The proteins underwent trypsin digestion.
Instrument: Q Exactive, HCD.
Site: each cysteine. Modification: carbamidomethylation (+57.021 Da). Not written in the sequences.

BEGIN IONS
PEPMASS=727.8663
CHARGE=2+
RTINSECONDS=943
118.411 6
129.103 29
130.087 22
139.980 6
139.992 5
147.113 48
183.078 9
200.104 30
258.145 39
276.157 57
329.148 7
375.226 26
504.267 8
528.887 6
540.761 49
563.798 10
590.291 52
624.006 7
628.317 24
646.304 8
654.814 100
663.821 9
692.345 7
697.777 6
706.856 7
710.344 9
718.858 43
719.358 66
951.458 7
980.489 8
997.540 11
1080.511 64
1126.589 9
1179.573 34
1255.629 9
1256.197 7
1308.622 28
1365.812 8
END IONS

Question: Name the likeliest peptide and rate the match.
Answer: AQEEHRTVEVEK
Match probability: 99%

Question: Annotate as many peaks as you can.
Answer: {"y(1)-H2O": 129.103, "y(1)-NH3": 130.087, "y(1)": 147.113, "b(2)-NH3": 183.078, "b(2)": 200.104, "y(2)-H2O": 258.145, "y(2)": 276.157, "b(3)": 329.148, "y(3)": 375.226, "y(4)": 504.267, "b(9)²⁺": 540.761, "y(9)²⁺": 563.798, "b(10)²⁺": 590.291, "y(10)²⁺": 628.317, "b(11)-NH3²⁺": 646.304, "b(11)²⁺": 654.814, "y(11)²⁺": 692.345, "parent-H2O²⁺": 718.858, "parent-NH3²⁺": 719.358, "b(8)": 951.458, "y(8)": 997.540, "b(9)": 1080.511, "y(9)": 1126.589, "b(10)": 1179.573, "y(10)": 1255.629, "b(11)": 1308.622}